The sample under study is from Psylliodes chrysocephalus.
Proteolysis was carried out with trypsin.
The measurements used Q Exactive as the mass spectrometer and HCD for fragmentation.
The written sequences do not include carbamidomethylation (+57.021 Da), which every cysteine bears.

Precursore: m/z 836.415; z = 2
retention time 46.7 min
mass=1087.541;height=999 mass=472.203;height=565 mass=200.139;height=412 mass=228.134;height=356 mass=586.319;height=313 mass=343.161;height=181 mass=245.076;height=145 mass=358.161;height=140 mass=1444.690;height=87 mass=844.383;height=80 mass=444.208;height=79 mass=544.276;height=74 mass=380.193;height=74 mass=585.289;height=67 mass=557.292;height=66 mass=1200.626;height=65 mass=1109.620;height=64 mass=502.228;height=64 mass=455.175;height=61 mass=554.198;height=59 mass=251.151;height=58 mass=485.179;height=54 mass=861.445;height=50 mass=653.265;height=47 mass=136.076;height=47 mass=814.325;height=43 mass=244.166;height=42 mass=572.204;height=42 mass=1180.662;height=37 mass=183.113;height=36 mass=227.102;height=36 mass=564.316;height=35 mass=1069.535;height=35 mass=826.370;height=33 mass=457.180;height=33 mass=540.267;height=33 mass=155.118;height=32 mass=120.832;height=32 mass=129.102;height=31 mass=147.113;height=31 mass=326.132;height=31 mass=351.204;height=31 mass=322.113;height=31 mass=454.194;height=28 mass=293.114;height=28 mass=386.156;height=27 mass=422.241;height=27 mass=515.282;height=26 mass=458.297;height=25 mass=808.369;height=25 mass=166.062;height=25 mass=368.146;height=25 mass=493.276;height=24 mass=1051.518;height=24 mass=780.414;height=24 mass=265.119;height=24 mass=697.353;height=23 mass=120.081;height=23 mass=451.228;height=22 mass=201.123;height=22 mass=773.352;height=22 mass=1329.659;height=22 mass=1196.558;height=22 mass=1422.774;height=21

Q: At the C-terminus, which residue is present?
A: Lysine, i.e. K.

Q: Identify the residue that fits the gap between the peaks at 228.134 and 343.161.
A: The residue matching the gap of 115.027 is aspartate (D), residue mass 115.027.

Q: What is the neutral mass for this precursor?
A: 1670.815 Da; that is (m/z − 1.00728) times 2.

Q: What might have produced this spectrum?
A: NIDEIPEFQPGSTPK
How sure: 99%

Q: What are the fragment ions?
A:
ion	m/z
Imm-F	120.081
y1-H2O+	129.102
y1+	147.113
a2+	200.139
internal PE	227.102
b2+	228.134
y2+	244.166
internal DE	245.076
b3-NH3+	326.132
b3+	343.161
internal IDE	358.161
a4+	444.208
b4-H2O+	454.194
b4-NH3+	455.175
b4+	472.203
internal PEFQ	502.228
y10++	544.276
a5+	557.292
b5+	585.289
y6+	586.319
y7-NH3+	697.353
y8+	861.445
y10-H2O+	1069.535
y10+	1087.541
y11+	1200.626
y12+	1329.659
y13+	1444.690

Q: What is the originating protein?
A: Uncharacterized protein (PSYICH_LOCUS1629, A0A9P0G8E7), residues 298 to 312.

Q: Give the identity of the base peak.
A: For m/z 1087.541, the assignment is y10+: the last 10 residues (PEFQPGSTPK), charge 1+.